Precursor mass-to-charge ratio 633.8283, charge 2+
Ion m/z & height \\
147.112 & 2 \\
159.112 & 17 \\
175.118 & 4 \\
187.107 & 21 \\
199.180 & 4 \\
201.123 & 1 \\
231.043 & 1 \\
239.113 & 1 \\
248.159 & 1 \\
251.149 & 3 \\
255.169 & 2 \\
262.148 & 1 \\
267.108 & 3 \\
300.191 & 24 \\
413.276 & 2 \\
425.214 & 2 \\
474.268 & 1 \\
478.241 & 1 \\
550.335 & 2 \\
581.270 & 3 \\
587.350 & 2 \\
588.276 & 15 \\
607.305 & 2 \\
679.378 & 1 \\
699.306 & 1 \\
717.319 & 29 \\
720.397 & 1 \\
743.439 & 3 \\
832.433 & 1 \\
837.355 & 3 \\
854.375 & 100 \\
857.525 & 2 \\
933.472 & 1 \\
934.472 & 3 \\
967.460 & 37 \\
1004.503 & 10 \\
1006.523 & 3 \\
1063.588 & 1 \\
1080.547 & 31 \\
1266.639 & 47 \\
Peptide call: SVLIHEYYSR, probability 0.99
PTMs: none | Error: +1.3 ppm | Explained intensity: 88% | Bonds covered: 8 of 9 | Protein: Eukaryotic translation initiation factor 3 subunit F (EIF3F, O00303) | Organism: Homo sapiens | Observed mass: 1265.642 Da | Residues the ladder does not order: S1-V2
Annotated peaks: 175.118 -> y1, 262.148 -> y2, 425.214 -> y3, 588.276 -> y4, 717.319 -> y5, 854.375 -> y6, 967.460 -> y7, 1080.547 -> y8, 187.107 -> b2, 300.191 -> b3, 413.276 -> b4, 550.335 -> b5, 679.378 -> b6, 699.306 -> y5-H2O, 837.355 -> y6-NH3, 159.112 -> a2, 1266.639 -> parent, 239.113 -> HE-CO internal, 251.149 -> IH internal, 267.108 -> HE internal

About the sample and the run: The biological material was derived from Homo sapiens. The sample: strain: HCT116; material: cells; treatment: doxorubicin and biotin; dose: doxorubicin 1 µM; biotin 50 µM; time: 24 h; medium: McCoy's 5A with dialyzed FBS; extract: streptavidin enrichment of biotinylated proteins. Digestion: trypsin. Which instrument? Q Exactive. Fragments with a clear isotope pattern were recalculated as singly charged ions.